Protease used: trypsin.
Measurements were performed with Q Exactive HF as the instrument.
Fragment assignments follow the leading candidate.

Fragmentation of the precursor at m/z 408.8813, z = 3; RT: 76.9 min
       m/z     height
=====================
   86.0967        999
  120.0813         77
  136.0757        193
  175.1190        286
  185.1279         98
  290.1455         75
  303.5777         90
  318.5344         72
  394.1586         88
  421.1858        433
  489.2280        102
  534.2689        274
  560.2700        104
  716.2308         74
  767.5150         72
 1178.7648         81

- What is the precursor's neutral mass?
  Mass (neutral) 1223.622 Da, computed as (m/z − 1.00728) × 3.

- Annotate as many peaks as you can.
  y1 (175.1190), y2 (290.1455), y3 (421.1858), y4 (534.2689), b3 (394.1586), b4-H2O (489.2280), b5-H2O (560.2700), internal LA (185.1279), imm L/I (86.0967), imm Y (136.0757)

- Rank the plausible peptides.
  1. ETYLAILMDR (prob. 0.99)

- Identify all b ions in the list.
  b3.

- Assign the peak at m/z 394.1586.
  What appears at m/z 394.1586 is b3, namely the first 3 residues (ETY), charge 1+.